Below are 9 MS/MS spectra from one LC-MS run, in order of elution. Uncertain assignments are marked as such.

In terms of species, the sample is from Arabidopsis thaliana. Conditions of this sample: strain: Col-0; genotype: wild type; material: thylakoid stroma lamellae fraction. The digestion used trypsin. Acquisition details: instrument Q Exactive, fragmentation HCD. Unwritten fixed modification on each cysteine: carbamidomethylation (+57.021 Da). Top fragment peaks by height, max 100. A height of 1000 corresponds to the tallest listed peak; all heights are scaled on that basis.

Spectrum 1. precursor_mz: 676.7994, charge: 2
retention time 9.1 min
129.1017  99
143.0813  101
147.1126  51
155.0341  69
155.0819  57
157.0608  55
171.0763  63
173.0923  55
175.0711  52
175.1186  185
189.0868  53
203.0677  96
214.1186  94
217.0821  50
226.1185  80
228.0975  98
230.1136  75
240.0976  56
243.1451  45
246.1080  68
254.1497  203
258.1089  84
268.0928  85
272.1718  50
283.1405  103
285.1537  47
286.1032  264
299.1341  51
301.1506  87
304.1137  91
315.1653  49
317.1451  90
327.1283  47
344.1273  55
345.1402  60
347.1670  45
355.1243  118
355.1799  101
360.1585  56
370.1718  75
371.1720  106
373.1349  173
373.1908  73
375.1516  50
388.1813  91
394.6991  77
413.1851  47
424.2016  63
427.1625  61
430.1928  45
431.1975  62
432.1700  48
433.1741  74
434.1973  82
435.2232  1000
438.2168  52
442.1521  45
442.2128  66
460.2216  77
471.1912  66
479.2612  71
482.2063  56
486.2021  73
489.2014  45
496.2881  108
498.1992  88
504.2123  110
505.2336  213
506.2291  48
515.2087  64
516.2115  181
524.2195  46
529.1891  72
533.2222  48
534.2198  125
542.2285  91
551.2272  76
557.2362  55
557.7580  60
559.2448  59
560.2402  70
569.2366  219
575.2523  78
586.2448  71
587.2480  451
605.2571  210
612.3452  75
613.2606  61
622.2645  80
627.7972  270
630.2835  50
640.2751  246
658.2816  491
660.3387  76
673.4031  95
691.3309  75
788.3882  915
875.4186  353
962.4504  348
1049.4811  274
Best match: DSTSSSPSVASGDR
Confidence: very strong
Modifications: none
Error: -0.7 ppm
Neutral mass: 1351.584 Da
Peak annotations:
y8 788.3882
y9 875.4186
y10 962.4504
y11 1049.4811
b3-H2O 286.1032
y5 505.2336
y1 175.1186
b4-H2O 373.1349
b2 203.0677
b3 304.1137
y4 434.1973
y8 2+ 394.6991
y7 691.3309
a2 175.0711
y9 2+ 438.2168
internal VASG 315.1653
y3 347.1670

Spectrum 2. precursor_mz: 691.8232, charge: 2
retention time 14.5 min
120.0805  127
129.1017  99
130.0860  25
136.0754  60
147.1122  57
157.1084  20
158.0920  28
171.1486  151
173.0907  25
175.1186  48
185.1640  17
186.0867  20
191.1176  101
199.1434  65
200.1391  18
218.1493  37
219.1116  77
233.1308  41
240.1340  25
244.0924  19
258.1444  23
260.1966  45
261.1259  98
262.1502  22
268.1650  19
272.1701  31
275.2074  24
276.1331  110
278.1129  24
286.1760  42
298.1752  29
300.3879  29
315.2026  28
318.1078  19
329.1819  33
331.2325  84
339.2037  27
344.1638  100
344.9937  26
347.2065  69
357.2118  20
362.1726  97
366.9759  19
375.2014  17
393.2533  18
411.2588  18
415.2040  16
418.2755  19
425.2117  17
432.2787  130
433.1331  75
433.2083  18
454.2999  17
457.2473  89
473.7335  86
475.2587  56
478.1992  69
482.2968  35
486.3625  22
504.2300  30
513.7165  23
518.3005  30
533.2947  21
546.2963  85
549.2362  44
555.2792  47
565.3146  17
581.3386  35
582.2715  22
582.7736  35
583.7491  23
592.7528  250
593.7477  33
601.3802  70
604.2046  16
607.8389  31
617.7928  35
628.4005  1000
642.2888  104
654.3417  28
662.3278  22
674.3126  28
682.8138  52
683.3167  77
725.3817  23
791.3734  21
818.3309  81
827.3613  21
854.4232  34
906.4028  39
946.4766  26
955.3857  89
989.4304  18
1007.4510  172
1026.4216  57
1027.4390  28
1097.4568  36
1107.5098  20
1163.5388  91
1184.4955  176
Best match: FAGVTDEEEEKK at M+1
Confidence: strong
Modifications: none
Neutral mass: 1381.632 Da (M+1 peak)
Peak annotations:
y8 1007.4510
imm(F) 120.0805
b3 276.1331
a2 191.1176
y1-H2O 129.1017
y10 1163.5388
p-NH3 2+ isotope 683.3167
b2 219.1116
a4 347.2065
y1 147.1122
p-NH3 2+ 682.8138
y7 906.4028
y11 2+ 617.7928
y10 2+ isotope 582.7736
y8 2+ 504.2300
y1-NH3 130.0860
y2 275.2074
y5 662.3278
y10 2+ 582.2715
y4 533.2947
y6 791.3734
y8-H2O 989.4304
b4 375.2014

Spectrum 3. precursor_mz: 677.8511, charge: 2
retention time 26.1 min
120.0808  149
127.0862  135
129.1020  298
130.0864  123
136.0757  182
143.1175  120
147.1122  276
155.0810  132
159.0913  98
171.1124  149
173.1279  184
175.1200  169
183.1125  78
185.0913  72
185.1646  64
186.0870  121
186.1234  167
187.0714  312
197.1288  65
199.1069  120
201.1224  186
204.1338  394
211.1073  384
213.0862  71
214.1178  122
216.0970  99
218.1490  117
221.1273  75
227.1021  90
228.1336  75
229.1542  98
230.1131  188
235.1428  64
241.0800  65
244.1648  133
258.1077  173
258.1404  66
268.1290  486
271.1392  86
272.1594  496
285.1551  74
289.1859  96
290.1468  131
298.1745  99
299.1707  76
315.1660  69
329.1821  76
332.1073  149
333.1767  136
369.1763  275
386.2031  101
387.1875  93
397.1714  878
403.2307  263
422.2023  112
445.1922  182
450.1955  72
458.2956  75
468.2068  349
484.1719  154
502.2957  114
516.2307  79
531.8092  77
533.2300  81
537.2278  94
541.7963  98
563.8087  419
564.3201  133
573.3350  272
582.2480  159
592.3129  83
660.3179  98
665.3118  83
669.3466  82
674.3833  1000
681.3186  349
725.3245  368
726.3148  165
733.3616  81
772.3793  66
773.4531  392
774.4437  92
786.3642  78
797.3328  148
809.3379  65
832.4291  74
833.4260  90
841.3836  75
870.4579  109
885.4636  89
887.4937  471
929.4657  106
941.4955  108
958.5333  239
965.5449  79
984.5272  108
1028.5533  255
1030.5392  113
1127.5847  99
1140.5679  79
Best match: no reliable match
Neutral mass: 1353.688 Da

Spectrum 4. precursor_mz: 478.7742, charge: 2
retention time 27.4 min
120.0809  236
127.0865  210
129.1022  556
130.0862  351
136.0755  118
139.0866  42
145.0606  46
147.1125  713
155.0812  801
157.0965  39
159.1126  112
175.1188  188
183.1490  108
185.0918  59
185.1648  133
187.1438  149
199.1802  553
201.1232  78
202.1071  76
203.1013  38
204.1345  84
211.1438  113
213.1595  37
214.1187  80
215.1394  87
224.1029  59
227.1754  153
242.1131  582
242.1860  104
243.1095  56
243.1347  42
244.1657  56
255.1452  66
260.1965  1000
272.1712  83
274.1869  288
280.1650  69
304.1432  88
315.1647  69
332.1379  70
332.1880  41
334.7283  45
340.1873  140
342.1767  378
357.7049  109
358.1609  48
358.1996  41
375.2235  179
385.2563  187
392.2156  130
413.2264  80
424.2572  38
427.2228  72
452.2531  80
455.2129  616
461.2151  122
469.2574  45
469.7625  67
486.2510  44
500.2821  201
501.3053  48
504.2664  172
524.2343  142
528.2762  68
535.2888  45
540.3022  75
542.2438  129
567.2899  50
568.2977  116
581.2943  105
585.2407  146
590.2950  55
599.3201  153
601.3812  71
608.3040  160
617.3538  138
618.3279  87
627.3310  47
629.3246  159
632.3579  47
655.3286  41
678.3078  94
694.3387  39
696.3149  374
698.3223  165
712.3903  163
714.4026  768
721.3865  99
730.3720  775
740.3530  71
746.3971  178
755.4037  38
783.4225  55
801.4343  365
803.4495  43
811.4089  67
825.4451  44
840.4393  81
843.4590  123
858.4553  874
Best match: LLTEDLPR
Confidence: very strong
Modifications: none
Error: +0.0 ppm
Neutral mass: 955.534 Da
Peak annotations:
y6 730.3720
a2 199.1802
y4 500.2821
y1 175.1188
y3 385.2563
y5 629.3246
b2 227.1754
y7 843.4590
y2 272.1712
y7-H2O 2+ 413.2264
y5 2+ 315.1647
y2-NH3 255.1452
y7-H2O 825.4451

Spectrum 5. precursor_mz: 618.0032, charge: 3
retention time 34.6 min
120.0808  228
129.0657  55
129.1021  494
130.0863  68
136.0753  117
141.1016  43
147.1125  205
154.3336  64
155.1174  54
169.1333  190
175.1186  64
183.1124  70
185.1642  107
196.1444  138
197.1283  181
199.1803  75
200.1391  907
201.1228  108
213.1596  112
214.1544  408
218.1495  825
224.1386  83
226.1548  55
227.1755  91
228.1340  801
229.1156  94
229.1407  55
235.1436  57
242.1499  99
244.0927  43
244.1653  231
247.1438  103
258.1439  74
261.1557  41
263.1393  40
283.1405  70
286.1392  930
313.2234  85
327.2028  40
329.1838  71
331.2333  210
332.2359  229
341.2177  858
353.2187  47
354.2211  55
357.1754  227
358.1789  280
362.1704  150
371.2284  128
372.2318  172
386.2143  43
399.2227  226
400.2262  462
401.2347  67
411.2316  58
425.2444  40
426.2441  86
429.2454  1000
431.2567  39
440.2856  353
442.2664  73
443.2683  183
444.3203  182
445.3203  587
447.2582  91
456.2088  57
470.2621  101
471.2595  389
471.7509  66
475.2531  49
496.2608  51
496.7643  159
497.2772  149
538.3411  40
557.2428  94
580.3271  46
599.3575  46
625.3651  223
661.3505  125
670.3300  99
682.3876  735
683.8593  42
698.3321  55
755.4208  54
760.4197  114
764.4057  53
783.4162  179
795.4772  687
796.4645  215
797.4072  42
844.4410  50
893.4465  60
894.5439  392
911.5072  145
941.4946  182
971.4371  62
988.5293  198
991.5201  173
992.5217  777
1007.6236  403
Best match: [Formyl]-RWADLIKPGSVDIEPK
Confidence: very weak
Neutral mass: 1850.988 Da
Peak annotations:
y1-H2O 129.1021
y2 244.1653
y1 147.1125
y9 941.4946
b6 783.4162
b7 911.5072
b5 670.3300
b4 557.2428
y1-NH3 130.0863
y2-H2O 226.1548
a6 755.4208
y8 844.4410
b12 2+ 683.8593

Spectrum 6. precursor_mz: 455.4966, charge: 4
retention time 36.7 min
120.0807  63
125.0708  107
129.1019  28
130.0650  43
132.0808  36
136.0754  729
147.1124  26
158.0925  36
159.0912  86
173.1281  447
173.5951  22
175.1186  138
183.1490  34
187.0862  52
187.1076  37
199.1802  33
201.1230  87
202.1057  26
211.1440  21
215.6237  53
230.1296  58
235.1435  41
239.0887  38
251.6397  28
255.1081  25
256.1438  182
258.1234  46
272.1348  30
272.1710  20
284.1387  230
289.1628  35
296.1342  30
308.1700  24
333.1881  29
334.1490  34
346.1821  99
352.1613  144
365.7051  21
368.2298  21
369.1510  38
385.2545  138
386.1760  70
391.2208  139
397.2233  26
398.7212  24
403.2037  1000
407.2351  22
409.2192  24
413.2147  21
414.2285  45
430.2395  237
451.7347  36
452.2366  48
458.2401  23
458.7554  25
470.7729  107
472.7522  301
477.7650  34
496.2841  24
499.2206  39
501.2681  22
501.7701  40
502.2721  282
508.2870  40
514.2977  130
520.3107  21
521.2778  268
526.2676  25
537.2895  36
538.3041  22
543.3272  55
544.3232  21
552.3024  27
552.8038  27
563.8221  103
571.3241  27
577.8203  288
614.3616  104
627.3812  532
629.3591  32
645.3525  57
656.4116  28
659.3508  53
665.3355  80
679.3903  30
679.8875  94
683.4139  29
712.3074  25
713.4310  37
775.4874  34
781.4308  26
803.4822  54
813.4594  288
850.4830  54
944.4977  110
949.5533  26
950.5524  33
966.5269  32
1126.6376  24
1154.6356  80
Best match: DIYFLKYPIYVGGNR at M+1
Confidence: strong
Modifications: none
Species: Arabidopsis thaliana
Neutral mass: 1817.957 Da (M+1 peak)
Peak annotations:
y4 403.2037
imm(Y) 136.0754
y5 502.2721
y1 175.1186
y3 346.1821
a2 201.1230
y6 665.3355
y4-NH3 386.1760
imm(F) 120.0807
y1-NH3 158.0925
y2 289.1628
y2-NH3 272.1348
y5 2+ 251.6397
y4 2+ 202.1057
y3 2+ 173.5951

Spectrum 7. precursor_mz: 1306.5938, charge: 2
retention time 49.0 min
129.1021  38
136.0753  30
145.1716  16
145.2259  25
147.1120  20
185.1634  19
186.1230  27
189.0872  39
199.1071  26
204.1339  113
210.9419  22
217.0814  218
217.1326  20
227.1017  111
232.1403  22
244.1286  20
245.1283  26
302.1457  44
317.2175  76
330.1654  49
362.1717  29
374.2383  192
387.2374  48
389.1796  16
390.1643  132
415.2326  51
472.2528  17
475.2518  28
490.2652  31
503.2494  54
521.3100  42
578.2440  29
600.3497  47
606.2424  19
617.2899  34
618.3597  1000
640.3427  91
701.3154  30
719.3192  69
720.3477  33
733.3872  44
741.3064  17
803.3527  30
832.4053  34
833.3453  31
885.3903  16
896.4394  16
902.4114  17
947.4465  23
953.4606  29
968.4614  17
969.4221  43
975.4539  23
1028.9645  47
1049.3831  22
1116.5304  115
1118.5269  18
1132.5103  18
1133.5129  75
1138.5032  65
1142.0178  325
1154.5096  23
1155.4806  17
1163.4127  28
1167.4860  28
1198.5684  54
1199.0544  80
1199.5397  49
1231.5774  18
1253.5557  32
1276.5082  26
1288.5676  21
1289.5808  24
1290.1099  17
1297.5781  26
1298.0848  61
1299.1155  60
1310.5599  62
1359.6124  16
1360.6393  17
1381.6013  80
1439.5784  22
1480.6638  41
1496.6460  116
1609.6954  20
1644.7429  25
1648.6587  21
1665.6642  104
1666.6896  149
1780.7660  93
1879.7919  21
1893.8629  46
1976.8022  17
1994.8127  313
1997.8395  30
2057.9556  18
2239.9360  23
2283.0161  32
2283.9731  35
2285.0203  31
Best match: SEIPEYLNGEVAGDYGYDPFGLGK and a sodium ion in place of a proton (+21.982 Da), position not fixed by the fragments
Confidence: strong
Neutral mass: 2611.173 Da
Peak annotations:
y6 618.3597
y21 2+ 1142.0178
b18 1994.8127
b2 217.0814
y4 374.2383
internal PEY 390.1643
b14 1496.6460
y10 1116.5304
y2 204.1339
internal PE 227.1017
y17 1780.7660
b13 1381.6013
y3 317.2175
y21-NH3 2+ 1133.5129
b6 719.3192
p-NH3 2+ 1298.0848
internal IPEY 503.2494
y22 2+ 1198.5684
internal PFGL 415.2326
b3 330.1654
y19 2+ 1028.9645
y18 1893.8629
y7 733.3872
y5 521.3100
a2 189.0872
y1-H2O 129.1021
b7 832.4053
internal PEYLN 617.2899
b11 1253.5557
y21 2283.0161
b6-H2O 701.3154
imm(Y) 136.0753
y9 953.4606
y2-H2O 186.1230
internal PE-CO 199.1071
p-H2O 2+ 1297.5781
internal PF 245.1283
y12 isotope 1289.5808
y18 2+ 947.4465
b10 1154.5096
b17 1879.7919
y12 1288.5676
internal PF-CO 217.1326
y1 147.1120
y15 1609.6954
y11 1231.5774
internal PFGLG 472.2528
b18-H2O 1976.8022
y8 896.4394
y13 1359.6124

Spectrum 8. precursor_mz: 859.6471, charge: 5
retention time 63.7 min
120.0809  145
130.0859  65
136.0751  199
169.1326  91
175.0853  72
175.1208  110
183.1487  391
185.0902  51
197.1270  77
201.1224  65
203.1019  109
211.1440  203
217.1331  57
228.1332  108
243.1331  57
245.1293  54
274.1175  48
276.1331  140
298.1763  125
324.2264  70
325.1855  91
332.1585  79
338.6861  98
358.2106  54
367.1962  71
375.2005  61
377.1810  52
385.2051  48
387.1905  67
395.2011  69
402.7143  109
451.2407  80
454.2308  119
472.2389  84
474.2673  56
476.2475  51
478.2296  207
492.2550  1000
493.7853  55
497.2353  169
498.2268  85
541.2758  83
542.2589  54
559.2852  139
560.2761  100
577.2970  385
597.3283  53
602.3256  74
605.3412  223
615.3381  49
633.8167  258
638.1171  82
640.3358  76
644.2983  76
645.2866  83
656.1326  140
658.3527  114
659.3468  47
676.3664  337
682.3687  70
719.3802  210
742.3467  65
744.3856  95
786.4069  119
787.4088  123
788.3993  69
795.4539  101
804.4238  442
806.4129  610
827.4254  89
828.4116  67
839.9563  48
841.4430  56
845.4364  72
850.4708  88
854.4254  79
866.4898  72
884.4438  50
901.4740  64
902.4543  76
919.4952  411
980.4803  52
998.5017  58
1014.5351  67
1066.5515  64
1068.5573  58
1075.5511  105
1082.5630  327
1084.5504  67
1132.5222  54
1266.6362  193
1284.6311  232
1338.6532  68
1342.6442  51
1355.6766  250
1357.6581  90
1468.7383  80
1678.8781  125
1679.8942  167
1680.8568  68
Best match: TTFQVVQPINGDPFIGSLETPVTSSPLIAW[Oxidation]YLSNLPGYR
Confidence: strong
Modifications: oxidation on W30
Error: -0.2 ppm
Species: Arabidopsis thaliana
Neutral mass: 4293.199 Da
Peak annotations:
y4 492.2550
y7 806.4129
b7 804.4238
y8 919.4952
internal PI-CO 183.1487
b5 577.2970
b6 676.3664
y9 1082.5630
y10-H2O 2+ 633.8167
y11 1355.6766
y10 1284.6311
y5 605.3412
y6 719.3802
b4 478.2296
internal PI 211.1440
imm(Y) 136.0751
y10-H2O 1266.6362
internal PINGD 497.2353
y14 isotope 1679.8942
imm(F) 120.0809
internal FQ 276.1331
b5-H2O 559.2852
y14 1678.8781
internal TPV 298.1763
b7-NH3 787.4088
b7-H2O 786.4069
b6-H2O 658.3527
y1 175.1208
b2 203.1019
internal QV 228.1332
y19 2+ 1075.5511
b5-NH3 560.2761
internal VQP 325.1855
internal PV-CO 169.1326
internal PVTSS 472.2389
y8-H2O 2+ 451.2407
y12 1468.7383
b3-H2O 332.1585
internal PV 197.1270
internal PLI 324.2264
y7-H2O 788.3993
y3 395.2011
y11-NH3 1338.6532
internal SL 201.1224
b8 901.4740
y19-H2O 2+ 1066.5515
internal FQV 375.2005
internal PF-CO 217.1331
internal LE 243.1331
internal FQVV 474.2673
internal PFI 358.2106
internal PF 245.1293
internal TFQ 377.1810
b2-H2O 185.0902
internal TFQV 476.2475
b8-NH3 884.4438
internal PVTS 385.2051
y14 2+ 839.9563
internal AW[Oxidation] 274.1175
b6-NH3 659.3468

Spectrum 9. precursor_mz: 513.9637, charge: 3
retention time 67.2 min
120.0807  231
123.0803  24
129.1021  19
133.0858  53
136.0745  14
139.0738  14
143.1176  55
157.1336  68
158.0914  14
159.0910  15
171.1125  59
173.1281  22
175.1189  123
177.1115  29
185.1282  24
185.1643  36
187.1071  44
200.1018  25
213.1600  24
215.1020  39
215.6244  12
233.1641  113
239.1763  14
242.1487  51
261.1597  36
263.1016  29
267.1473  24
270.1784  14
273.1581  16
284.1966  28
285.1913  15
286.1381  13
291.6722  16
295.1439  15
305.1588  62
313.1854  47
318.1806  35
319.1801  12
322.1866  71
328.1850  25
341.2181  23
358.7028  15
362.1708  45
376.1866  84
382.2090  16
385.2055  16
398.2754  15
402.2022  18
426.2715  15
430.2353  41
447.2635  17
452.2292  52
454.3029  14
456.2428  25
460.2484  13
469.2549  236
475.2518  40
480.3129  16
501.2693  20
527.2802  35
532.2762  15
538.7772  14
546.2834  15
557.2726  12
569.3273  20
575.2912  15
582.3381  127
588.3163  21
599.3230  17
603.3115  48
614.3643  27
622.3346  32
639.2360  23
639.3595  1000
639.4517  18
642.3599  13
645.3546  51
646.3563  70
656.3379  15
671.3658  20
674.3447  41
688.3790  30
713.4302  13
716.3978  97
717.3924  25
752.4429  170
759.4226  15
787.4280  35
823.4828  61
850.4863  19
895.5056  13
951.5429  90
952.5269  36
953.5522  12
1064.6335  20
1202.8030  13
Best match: LFDVLGAAIGLFFR at M+1
Confidence: very strong
Modifications: none
Neutral mass: 1538.869 Da (M+1 peak)
Peak annotations:
y5 639.3595
y3 469.2549
imm(F) 120.0807
y6 752.4429
y4 582.3381
y1 175.1189
a2 233.1641
b7 716.3978
y9 951.5429
b3 376.1866
y2 322.1866
b6 isotope 646.3563
internal AI-CO 157.1336
y2-NH3 305.1588
y7 823.4828
internal LG 171.1125
internal LG-CO 143.1176
y3-NH3 452.2292
internal LGA 242.1487
b6 645.3546
internal LGAA 313.1854
internal FDV 362.1708
internal DV-CO 187.1071
b4 475.2518
internal DV 215.1020
b2 261.1597
internal VL-CO 185.1643
b8 787.4280
internal GLF 318.1806
y5-NH3 622.3346
internal FD 263.1016
internal IGL 284.1966
internal GAA 200.1018
internal DVL 328.1850
internal FF-CO 267.1473
internal AI 185.1282
internal VL 213.1600
internal VLGA 341.2181
y10 1064.6335
internal DVLG 385.2055
y4 2+ 291.6722
internal FF 295.1439
y1-NH3 158.0914
internal VLG 270.1784